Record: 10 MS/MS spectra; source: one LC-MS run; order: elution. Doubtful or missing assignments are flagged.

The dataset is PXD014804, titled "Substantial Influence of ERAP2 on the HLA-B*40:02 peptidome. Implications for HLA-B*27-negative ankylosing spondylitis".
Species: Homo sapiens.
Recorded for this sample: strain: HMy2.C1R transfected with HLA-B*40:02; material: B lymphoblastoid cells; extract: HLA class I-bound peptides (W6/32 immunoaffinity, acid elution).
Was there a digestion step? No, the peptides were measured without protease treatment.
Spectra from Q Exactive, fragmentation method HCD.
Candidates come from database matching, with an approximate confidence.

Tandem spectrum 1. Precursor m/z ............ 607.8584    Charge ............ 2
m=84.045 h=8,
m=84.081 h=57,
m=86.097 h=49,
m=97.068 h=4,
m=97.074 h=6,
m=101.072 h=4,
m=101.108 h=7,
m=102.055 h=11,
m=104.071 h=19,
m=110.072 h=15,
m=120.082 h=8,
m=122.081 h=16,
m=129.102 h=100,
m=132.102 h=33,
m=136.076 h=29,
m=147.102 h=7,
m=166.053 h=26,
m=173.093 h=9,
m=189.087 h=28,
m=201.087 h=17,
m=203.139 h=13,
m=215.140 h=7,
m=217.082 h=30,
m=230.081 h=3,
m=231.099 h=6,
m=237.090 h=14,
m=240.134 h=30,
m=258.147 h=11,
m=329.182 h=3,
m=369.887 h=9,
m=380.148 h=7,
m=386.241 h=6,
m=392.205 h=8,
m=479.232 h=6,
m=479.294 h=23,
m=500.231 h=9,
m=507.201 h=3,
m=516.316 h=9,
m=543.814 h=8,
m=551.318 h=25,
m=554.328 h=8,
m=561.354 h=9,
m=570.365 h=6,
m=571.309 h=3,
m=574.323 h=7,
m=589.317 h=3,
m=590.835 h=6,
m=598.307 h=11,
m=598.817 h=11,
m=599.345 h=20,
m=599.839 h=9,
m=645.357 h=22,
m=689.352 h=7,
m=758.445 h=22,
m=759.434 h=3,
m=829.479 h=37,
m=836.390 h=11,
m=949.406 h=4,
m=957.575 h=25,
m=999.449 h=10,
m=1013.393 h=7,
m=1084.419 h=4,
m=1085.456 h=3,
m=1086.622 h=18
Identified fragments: 84.08 Imm-K-NH3 | 86.10 Imm-L/I | 829.48 y7 | 132.10 y1 | 240.13 b2-H2O | 957.58 y8 | 479.29 y8 2+ | 758.45 y6 | 645.36 y5 | 599.35 precursor-NH3 2+ | 1086.62 y9 | 102.06 Imm-E | 258.15 b2 | 516.32 y4 | 543.81 y9 2+ | 84.05 Imm-E-H2O | 101.11 a1 | 570.37 b5 | 386.24 b3 | 329.18 internal EKA
First choice: KEKAIEVERI
Confidence: 0.99
Next best: none in contention
Share of listed intensity explained: 43% | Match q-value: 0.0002 | Species: Homo sapiens

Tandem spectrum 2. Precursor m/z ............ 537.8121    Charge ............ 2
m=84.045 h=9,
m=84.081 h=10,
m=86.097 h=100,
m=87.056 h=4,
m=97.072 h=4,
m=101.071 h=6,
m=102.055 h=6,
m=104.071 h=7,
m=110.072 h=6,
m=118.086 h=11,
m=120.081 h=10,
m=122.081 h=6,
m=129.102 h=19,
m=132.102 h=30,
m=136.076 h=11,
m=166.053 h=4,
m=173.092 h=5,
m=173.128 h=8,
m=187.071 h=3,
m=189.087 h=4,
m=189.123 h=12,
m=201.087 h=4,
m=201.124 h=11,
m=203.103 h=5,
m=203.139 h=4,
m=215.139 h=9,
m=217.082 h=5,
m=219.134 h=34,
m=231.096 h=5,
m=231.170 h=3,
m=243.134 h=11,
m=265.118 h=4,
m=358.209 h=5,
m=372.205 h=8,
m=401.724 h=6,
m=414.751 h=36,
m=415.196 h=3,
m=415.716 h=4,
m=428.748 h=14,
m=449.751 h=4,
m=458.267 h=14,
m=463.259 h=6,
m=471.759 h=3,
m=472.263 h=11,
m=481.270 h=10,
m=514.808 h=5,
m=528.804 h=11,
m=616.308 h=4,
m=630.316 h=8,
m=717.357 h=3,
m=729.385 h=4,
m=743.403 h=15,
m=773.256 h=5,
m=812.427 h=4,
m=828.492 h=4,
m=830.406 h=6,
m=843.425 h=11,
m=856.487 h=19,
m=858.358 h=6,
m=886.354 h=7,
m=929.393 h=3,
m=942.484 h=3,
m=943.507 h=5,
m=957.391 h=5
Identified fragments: 86.10 Imm-L/I | 219.13 y2 | 132.10 y1 | 856.49 b7 | 743.40 b6 | 428.75 b7 2+ | 243.13 internal EI | 472.26 b8 2+ | 201.12 y2-H2O | 528.80 precursor-H2O 2+ | 84.08 Imm-K-NH3 | 84.05 Imm-E-H2O | 215.14 internal EI-CO | 372.21 b6 2+ | 630.32 b5 | 102.06 Imm-E | 463.26 b8-H2O 2+ | 217.08 b2 | 189.09 a2 | 828.49 a7
First choice: SERKEILSL
Confidence: 0.99
Next best: none in contention
Share of listed intensity explained: 52% | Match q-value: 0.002 | Species: Homo sapiens

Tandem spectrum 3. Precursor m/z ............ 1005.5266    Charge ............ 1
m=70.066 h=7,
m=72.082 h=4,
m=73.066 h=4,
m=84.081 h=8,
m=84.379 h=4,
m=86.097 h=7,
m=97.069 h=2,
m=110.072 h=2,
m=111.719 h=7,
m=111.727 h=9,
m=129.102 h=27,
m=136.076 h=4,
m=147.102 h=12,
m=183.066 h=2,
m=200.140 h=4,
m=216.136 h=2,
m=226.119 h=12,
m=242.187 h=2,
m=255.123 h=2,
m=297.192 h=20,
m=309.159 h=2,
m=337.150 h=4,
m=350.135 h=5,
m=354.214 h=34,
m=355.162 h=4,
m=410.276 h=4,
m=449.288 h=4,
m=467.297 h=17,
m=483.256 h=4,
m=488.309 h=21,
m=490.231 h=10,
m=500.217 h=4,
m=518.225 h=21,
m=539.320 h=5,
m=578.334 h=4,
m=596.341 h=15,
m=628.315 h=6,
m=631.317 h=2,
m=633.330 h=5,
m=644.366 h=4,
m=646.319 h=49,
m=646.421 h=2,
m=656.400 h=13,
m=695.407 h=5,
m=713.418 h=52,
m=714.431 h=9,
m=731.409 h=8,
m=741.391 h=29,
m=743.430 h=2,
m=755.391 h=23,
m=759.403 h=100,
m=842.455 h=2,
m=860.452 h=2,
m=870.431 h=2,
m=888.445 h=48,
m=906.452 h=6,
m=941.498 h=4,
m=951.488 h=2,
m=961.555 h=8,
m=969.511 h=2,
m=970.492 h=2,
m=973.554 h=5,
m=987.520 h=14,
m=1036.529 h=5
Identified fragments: 759.40 b7 | 713.42 y7 | 646.32 b6 | 888.45 b8 | 354.21 internal GPAK | 741.39 b7-H2O | 488.31 y4 | 518.23 b5 | 297.19 internal PAK | 987.52 precursor-H2O | 656.40 y6 | 226.12 internal GPA | 490.23 a5 | 84.08 Imm-K-NH3 | 731.41 a7 | 86.10 Imm-L/I | 70.07 Imm-P | 628.32 b6-H2O | 695.41 y7-H2O | 539.32 internal PAKIE | 350.14 b3 | 200.14 internal AK | 136.08 Imm-Y | 500.22 b5-H2O | 410.28 internal PAKI | 72.08 Imm-V | 355.16 internal EGPA | 842.46 y8 | 860.45 a8 | 242.19 internal KI | 870.43 b8-H2O
First choice: YEGPAKIEV
Confidence: 0.99
Next best: none in contention
Share of listed intensity explained: 72% | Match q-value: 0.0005 | Species: Homo sapiens

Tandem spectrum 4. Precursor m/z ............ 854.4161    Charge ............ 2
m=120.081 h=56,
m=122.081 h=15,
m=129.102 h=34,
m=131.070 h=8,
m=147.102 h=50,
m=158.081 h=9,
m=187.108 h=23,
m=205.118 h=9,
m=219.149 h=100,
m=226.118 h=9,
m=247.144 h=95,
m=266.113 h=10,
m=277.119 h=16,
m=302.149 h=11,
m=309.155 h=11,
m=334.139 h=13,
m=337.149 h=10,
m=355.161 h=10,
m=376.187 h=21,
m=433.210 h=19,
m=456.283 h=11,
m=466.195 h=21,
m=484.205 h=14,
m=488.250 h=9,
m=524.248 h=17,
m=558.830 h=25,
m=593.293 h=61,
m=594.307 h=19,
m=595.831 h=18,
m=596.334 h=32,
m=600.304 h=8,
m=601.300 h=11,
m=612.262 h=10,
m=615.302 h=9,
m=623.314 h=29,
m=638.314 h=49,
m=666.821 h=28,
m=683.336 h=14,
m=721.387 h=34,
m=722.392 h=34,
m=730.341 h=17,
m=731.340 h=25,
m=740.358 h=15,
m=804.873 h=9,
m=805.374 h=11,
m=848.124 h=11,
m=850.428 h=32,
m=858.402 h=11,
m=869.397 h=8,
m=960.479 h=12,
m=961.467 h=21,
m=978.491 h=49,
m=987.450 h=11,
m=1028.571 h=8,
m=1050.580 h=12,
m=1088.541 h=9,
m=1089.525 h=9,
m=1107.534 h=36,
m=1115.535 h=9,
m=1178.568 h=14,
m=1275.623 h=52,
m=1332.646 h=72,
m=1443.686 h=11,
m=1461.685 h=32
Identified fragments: 219.15 a2 | 247.14 b2 | 1332.65 y13 | 593.29 y6 | 120.08 Imm-F | 1275.62 y12 | 638.31 y12 2+ | 978.49 y9 | 1107.53 y10 | 721.39 y7 | 1461.69 y14 | 850.43 y8 | 666.82 y13 2+ | 731.34 y14 2+ | 187.11 y2-H2O | 376.19 b3 | 961.47 y9-NH3 | 433.21 b4 | 730.34 b7 | 277.12 internal FE | 1178.57 y11 | 683.34 internal PAEQEK | 334.14 internal FEG | 960.48 y9-H2O | 601.30 b6 | 805.37 y15 2+ isotope | 302.15 internal PGF | 987.45 b9 | 858.40 b8 | 1443.69 y14-H2O | 355.16 internal EGPA | 205.12 y2 | 804.87 y15 2+ | 226.12 internal GPA | 1115.54 b10 | 1089.53 y10-H2O | 488.25 internal PGFSV
First choice: VFEGPAEQEKPGFSVS
Confidence: 0.99
Next best: none in contention
Share of listed intensity explained: 69% | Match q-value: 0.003 | Species: Homo sapiens

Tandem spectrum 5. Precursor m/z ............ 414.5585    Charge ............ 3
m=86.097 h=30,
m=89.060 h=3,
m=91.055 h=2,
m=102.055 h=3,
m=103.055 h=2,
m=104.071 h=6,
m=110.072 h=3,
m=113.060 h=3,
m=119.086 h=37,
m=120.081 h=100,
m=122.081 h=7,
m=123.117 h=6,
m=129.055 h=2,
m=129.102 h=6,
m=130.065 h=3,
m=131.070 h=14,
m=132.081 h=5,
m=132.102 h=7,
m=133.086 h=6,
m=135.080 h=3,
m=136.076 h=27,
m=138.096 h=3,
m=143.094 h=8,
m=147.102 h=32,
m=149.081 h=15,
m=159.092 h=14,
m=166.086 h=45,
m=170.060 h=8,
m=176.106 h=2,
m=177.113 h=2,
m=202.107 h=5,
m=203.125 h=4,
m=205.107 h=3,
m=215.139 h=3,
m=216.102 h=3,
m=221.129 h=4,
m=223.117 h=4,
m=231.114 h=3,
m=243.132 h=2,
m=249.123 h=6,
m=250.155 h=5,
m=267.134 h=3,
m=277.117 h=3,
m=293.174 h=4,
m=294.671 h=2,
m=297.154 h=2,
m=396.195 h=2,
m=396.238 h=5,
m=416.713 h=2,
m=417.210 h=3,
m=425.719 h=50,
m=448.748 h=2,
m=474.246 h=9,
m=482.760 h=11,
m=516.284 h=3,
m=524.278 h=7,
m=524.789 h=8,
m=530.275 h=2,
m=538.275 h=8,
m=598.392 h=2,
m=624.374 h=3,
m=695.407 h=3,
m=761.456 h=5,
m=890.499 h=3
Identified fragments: 120.08 Imm-F | 166.09 y1 | 86.10 Imm-L/I | 136.08 Imm-Y | 159.09 Imm-W | 102.06 Imm-E | 448.75 b7-NH3 2+ | 530.28 b8-NH3 2+
First choice: WEKKVIEYF
Confidence: 0.45
Next best: another sequence or form [0.55]

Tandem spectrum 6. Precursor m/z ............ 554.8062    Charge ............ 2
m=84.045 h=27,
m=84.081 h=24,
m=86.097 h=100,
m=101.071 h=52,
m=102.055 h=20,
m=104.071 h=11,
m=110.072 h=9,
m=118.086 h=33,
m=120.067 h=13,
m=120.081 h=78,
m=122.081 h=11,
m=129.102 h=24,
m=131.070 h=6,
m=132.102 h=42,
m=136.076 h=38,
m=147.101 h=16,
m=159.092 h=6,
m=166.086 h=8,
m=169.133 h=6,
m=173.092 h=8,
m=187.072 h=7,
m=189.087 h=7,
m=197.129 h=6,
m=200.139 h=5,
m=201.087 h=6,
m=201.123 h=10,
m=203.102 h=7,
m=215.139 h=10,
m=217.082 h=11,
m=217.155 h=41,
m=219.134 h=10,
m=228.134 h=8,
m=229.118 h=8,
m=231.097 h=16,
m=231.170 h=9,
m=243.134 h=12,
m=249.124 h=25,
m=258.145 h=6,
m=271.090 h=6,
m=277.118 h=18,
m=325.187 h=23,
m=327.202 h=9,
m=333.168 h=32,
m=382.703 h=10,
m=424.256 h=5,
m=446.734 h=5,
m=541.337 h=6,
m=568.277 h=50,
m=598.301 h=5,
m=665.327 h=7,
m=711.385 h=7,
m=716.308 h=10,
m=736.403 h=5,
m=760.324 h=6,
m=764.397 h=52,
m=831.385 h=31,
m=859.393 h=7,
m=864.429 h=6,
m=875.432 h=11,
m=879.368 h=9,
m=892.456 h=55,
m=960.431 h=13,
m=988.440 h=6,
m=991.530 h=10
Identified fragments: 120.08 Imm-F | 892.46 b7 | 764.40 b6 | 101.07 Imm-Q | 568.28 b4 | 217.16 y2 | 136.08 Imm-Y | 118.09 y1 | 333.17 b5 2+ | 84.05 Imm-E-H2O | 84.08 Imm-K-NH3 | 325.19 internal PVQ | 102.06 Imm-E | 875.43 b7-NH3 | 382.70 b6 2+ | 991.53 b8 | 327.20 y3-H2O | 665.33 b5 | 541.34 y5 | 258.15 b2 | 446.73 b7 2+ | 736.40 a6 | 424.26 internal PVQV
First choice: KEYFPVQVV
Confidence: 0.99
Next best: none in contention
Share of listed intensity explained: 53% | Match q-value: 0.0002 | Species: Homo sapiens

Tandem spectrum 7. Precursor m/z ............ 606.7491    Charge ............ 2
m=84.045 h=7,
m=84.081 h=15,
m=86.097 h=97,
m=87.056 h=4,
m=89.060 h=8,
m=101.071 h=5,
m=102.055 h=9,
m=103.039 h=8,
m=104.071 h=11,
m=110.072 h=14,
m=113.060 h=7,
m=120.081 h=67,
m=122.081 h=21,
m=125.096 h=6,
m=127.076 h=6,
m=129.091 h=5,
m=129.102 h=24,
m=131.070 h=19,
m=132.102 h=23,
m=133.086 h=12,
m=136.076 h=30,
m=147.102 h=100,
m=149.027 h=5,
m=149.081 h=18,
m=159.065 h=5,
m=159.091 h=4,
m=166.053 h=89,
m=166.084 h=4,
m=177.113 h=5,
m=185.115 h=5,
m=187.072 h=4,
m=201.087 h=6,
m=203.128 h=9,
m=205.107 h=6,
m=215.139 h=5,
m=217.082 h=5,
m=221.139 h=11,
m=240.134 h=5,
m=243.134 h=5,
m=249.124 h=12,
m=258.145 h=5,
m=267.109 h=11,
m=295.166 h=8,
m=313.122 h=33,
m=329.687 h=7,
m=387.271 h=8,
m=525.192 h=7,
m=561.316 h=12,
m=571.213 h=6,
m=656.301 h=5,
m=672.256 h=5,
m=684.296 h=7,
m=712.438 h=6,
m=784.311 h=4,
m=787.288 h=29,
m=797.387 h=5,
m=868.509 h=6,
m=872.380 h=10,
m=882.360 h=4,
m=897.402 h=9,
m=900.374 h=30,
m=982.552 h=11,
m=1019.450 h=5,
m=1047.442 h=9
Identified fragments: 86.10 Imm-L/I | 166.05 y1 | 120.08 Imm-F | 313.12 y2 | 900.37 b7 | 787.29 b6 | 110.07 Imm-H | 249.12 y2-CH4SO | 267.11 b2 | 872.38 a7 | 1047.44 b8 | 102.06 Imm-E | 84.05 Imm-E-H2O | 525.19 b4 | 1019.45 a8 | 672.26 b5 | 882.36 b7-H2O
First choice: HEEEFDLFM[Oxidation]
Confidence: 0.99
Next best: none in contention
Share of listed intensity explained: 46% | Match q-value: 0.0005 | Species: Homo sapiens

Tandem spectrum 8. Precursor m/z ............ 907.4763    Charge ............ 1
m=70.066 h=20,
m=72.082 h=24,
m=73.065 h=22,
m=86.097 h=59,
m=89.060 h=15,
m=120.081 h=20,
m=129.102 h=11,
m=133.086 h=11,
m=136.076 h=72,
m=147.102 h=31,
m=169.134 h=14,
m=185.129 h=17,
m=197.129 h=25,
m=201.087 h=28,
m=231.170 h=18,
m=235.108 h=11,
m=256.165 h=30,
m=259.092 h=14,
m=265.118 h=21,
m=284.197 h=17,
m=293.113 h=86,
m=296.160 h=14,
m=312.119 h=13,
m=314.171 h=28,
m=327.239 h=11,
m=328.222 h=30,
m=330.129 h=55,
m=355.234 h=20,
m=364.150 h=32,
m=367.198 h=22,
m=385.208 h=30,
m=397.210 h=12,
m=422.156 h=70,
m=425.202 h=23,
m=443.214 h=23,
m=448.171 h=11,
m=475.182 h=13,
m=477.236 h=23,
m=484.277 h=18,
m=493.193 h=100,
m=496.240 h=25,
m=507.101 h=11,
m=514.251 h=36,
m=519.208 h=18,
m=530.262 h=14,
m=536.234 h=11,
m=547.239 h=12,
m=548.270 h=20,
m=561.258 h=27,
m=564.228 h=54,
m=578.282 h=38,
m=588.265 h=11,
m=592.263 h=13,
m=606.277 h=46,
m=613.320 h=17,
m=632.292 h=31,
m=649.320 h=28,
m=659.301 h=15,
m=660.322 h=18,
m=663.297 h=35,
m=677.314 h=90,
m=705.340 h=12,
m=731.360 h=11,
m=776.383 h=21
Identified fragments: 493.19 b4 | 677.31 b6 | 293.11 b2 | 136.08 Imm-Y | 422.16 b3 | 86.10 Imm-L/I | 330.13 internal EEA | 606.28 b5 | 578.28 a5 | 256.17 internal ALA | 385.21 internal EALA | 314.17 internal EAL | 649.32 a6 | 72.08 Imm-V | 443.21 internal EEAL | 265.12 a2 | 776.38 b7 | 355.23 internal ALAV | 231.17 y2 | 284.20 y3-H2O | 659.30 b6-H2O | 296.16 internal EAL-H2O | 475.18 b4-H2O | 312.12 internal EEA-H2O | 588.27 b5-H2O
First choice: YEEALAVL
Confidence: 0.99
Next best: none in contention
Share of listed intensity explained: 54% | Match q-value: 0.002 | Species: Homo sapiens

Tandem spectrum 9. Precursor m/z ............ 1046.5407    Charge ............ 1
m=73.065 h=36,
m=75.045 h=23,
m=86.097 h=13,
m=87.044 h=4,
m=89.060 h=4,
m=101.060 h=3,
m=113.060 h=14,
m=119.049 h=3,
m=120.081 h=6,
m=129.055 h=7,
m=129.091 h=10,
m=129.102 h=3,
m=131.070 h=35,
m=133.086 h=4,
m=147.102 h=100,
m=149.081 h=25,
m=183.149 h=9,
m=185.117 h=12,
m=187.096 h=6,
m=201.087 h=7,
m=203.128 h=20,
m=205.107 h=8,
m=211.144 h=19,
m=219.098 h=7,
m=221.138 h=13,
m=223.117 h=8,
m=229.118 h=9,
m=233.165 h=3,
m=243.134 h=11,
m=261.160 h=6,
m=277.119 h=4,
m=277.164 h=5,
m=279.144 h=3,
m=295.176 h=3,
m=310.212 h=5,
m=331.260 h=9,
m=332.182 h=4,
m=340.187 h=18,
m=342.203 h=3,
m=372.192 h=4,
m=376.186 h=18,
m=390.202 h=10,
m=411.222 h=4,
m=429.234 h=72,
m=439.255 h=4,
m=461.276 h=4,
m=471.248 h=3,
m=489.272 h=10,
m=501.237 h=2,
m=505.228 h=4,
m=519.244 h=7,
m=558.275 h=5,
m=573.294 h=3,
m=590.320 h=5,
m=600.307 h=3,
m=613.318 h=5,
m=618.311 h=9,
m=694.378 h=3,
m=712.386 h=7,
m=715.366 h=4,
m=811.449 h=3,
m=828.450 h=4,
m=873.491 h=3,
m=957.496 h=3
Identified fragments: 429.23 y4 | 340.19 internal LEP | 376.19 b3 | 86.10 Imm-L/I | 489.27 b4 | 390.20 internal EFL | 229.12 b2 | 618.31 b5 | 201.09 y2-H2O | 219.10 y2 | 519.24 internal EFLE | 120.08 Imm-F | 558.28 y5 | 590.32 a5 | 411.22 y4-H2O | 332.18 y3 | 715.37 b6 | 461.28 a4 | 372.19 internal EFL-H2O | 828.45 b7 | 957.50 b8 | 600.31 b5-H2O
First choice: VEFLEPLEA
Confidence: 0.99
Next best: none in contention
Share of listed intensity explained: 33% | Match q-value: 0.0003 | Species: Homo sapiens

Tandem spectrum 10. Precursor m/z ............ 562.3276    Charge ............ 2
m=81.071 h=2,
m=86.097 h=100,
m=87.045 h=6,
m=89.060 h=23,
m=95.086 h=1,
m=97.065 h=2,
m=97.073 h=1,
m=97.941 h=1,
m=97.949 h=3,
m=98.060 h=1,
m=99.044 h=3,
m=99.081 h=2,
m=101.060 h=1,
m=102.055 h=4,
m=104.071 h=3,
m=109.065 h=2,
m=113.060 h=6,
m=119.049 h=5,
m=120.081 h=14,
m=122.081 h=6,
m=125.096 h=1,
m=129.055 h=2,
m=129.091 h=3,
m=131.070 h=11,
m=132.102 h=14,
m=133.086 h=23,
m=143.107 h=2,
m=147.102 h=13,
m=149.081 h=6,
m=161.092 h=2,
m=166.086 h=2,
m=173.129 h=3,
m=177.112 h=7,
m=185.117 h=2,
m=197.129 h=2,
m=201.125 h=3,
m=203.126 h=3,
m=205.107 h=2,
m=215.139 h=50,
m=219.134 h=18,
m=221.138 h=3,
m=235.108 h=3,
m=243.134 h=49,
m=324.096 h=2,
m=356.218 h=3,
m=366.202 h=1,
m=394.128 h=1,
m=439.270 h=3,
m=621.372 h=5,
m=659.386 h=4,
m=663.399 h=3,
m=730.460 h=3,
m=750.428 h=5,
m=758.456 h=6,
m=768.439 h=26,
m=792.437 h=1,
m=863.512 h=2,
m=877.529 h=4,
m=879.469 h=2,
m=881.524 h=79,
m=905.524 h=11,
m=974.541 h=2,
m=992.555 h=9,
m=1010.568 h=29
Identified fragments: 86.10 Imm-L/I | 881.52 y7 | 215.14 a2 | 243.13 b2 | 1010.57 y8 | 768.44 y6 | 219.13 y2 | 120.08 Imm-F | 132.10 y1 | 905.52 b7 | 992.56 b8 | 758.46 b6 | 621.37 y5 | 750.43 y6-H2O | 659.39 b5 | 102.06 Imm-E | 877.53 a7 | 235.11 internal FS | 356.22 b3 | 730.46 a6 | 201.13 y2-H2O | 974.54 b8-H2O | 863.51 y7-H2O | 366.20 y3
First choice: IELFRVFSL
Confidence: 0.99
Next best: none in contention
Share of listed intensity explained: 73% | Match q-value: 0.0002 | Species: Homo sapiens